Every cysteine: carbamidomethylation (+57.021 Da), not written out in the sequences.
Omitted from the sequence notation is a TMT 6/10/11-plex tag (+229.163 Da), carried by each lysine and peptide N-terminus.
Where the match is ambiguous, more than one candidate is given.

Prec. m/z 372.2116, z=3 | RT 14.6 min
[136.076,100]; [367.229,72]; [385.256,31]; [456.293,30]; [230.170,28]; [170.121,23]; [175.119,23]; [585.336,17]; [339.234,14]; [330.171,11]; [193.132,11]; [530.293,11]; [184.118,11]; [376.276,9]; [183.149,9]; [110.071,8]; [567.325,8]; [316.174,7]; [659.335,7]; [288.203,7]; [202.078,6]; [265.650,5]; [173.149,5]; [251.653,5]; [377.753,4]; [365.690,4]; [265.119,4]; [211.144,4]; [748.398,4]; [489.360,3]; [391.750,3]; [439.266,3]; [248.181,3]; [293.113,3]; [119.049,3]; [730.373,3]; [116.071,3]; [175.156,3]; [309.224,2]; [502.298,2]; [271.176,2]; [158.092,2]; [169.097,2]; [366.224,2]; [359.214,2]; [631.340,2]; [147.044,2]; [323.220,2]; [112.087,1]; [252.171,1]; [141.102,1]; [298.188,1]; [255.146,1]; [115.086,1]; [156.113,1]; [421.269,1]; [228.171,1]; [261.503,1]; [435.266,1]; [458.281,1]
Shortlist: {"HYEAPIR": "99%"}
Chemical formula: C48[13C]4H80N13[15N]O13
Calculated mass: 1113.6134 Da
Precursor error: -0.4 ppm
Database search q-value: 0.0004
Specificity: one end was not made by the enzyme
Order not shown by the fragments: none
Annotated peaks: 110.071 is imm H | 112.087 is imm R-NH3 | 136.076 is imm Y | 141.102 is AP-CO internal | 158.092 is y1-NH3+ | 169.097 is AP internal | 175.119 is y1+ | 183.149 is PI-CO internal | 184.118 is b1++ | 193.132 is y3++ | 211.144 is PI internal | 230.170 is whole tag | 265.119 is YE-CO internal | 265.650 is b2++ | 271.176 is y2-NH3+ | 288.203 is y2+ | 293.113 is YE internal | 330.171 is b3++ | 339.234 is a1+ | 365.690 is b4++ | 367.229 is b1+ | 385.256 is y3+ | 439.266 is y4-NH3+ | 456.293 is y4+ | 502.298 is a2+ | 530.293 is b2+ | 567.325 is y5-H2O+ | 585.336 is y5+ | 631.340 is a3+ | 659.335 is b3+ | 730.373 is b4+ | 748.398 is y6+

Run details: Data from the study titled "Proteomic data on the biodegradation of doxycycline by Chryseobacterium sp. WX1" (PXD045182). Taxonomy: Chryseobacterium sp. P567. The sample: strain: WX1; material: cells; time: 24 h; medium: doxycycline degradation medium. Proteolysis was carried out with trypsin. Run on Orbitrap Exploris 480, fragmented with HCD.